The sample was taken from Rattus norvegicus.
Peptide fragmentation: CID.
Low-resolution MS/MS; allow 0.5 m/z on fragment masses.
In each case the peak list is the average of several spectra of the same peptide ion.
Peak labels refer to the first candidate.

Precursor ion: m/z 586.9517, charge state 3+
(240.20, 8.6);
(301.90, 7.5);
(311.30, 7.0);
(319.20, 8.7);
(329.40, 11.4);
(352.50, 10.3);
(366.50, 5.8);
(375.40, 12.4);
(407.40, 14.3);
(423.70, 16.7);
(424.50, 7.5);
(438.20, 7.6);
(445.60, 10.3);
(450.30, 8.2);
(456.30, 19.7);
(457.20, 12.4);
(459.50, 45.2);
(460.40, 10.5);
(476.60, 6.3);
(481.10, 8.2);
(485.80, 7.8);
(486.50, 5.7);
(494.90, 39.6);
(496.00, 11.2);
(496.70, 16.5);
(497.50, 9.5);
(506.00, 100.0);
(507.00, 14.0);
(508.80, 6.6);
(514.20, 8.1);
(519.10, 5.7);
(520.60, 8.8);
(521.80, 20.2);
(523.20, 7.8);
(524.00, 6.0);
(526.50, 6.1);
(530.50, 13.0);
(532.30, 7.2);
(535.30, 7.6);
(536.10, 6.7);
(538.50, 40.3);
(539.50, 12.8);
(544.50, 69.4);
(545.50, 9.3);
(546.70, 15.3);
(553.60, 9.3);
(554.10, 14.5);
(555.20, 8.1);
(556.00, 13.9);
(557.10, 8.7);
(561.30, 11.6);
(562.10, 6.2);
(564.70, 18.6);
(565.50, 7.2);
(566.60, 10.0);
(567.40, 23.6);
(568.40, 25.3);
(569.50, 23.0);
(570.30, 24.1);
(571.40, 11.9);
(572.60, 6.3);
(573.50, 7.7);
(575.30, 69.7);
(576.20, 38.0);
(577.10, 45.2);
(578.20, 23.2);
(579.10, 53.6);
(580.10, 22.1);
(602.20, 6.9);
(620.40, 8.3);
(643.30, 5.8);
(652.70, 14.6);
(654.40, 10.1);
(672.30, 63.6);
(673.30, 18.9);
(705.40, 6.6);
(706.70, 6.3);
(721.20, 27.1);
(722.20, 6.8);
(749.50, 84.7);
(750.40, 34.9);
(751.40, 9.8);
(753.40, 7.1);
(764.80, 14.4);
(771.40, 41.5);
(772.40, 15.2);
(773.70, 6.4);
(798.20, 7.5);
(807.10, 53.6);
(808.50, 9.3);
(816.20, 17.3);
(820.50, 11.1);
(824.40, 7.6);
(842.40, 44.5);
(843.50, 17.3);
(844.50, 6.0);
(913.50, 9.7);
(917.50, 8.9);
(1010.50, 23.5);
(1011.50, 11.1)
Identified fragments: 319.20 = y3, 456.30 = y4, 672.30 = y6, 771.40 = y7, 842.40 = y8, 913.50 = y9, 1010.50 = y10, 506.00 = y10^2+, 570.30 = y11^2+, 620.40 = b5, 375.40 = b6^2+, 423.70 = b7^2+, 917.50 = b8, 459.50 = b8^2+, 494.90 = b9^2+, 544.50 = b10^2+, 749.50 = b14^2+, 807.10 = b15^2+, 538.50 = b15^3+, 438.20 = y4-H2O, 753.40 = y7-H2O, 824.40 = y8-H2O, 485.80 = b9-H2O^2+, 535.30 = b10-H2O^2+, 673.30 = y6 iso1, 772.40 = y7 iso1, 843.50 = y8 iso1, 1011.50 = y10 iso1
Hits:
1. GRDKYEPAAVSEHGDK (confident)
Elemental formula: C74H115N23O27
Share of listed intensity explained: 45%
Backbone bonds with an ion: 10 of 15
Source protein: Sodium/potassium-transporting ATPase subunit alpha-1 (Atp1a1, P06685)
Stretches of unproven order: G1-Y5, S11-E12